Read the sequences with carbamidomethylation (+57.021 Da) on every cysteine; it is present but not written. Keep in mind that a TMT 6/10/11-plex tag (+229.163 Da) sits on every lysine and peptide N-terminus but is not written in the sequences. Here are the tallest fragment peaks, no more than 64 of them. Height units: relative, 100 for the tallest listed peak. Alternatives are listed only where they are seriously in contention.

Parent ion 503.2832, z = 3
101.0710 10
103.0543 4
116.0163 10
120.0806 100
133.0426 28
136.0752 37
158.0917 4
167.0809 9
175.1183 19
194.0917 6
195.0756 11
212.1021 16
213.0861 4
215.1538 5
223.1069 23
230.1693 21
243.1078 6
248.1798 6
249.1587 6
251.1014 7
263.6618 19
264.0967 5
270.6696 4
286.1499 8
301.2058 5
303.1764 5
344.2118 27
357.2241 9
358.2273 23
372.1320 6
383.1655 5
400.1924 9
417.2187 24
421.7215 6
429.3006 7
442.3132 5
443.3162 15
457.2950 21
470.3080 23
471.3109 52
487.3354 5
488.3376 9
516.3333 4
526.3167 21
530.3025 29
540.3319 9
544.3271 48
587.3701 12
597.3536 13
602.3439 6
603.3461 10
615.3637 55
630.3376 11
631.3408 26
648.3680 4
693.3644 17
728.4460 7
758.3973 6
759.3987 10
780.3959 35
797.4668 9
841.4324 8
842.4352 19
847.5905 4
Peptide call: NISAISYINQR
Certainty: very high
Modified residues: only the fixed ones
Elemental formula: C63[13C]4H111N18[15N]O20
Error: -5.3 ppm
Cleavages seen: 10 of 10
Protein match: RNA polymerase-associated protein RTF1 homolog (Rtf1, A2AQ19)
Location: 561-571
Interpreted peaks:
101.0710 10 imm(Q)
103.0543 4 ?
116.0163 10 ?
120.0806 100 ?
133.0426 28 ?
136.0752 37 imm(Y)
158.0917 4 y1-NH3
167.0809 9 ?
175.1183 19 y1
194.0917 6 ?
195.0756 11 ?
212.1021 16 ?
213.0861 4 ?
215.1538 5 ?
223.1069 23 SY-CO internal
230.1693 21 tag ion
243.1078 6 NQ internal
248.1798 6 ?
249.1587 6 ?
251.1014 7 SY internal
263.6618 19 ?
264.0967 5 ?
270.6696 4 ?
286.1499 8 y2-NH3
301.2058 5 ?
303.1764 5 y2
344.2118 27 b1
357.2241 9 ?
358.2273 23 ?
372.1320 6 ?
383.1655 5 ?
400.1924 9 y3-NH3
417.2187 24 y3
421.7215 6 ?
429.3006 7 a2
442.3132 5 ?
443.3162 15 ?
457.2950 21 b2
470.3080 23 ?
471.3109 52 ?
487.3354 5 ?
488.3376 9 ?
516.3333 4 a3
526.3167 21 b3-H2O
530.3025 29 y4
540.3319 9 ?
544.3271 48 b3
587.3701 12 a4
597.3536 13 b4-H2O
602.3439 6 ?
603.3461 10 ?
615.3637 55 b4
630.3376 11 ?
631.3408 26 ?
648.3680 4 ?
693.3644 17 y5
728.4460 7 b5
758.3973 6 ?
759.3987 10 ?
780.3959 35 y6
797.4668 9 b6-H2O
841.4324 8 ?
842.4352 19 ?
847.5905 4 ?

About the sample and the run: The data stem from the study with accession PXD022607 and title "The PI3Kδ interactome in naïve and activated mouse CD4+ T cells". The material is from Mus musculus. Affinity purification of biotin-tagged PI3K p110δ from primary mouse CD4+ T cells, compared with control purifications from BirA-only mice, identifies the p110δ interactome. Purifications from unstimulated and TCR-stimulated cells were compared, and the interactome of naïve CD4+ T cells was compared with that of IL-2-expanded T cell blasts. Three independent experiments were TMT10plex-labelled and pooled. The sample: material: CD4+ T cell blasts; extract: streptavidin affinity purification; mixed: p110δ-AviTag vs control pull-down, unstimulated vs TCR-stimulated. Protease: trypsin. Recorded with HCD fragmentation (instrument: Q Exactive Plus).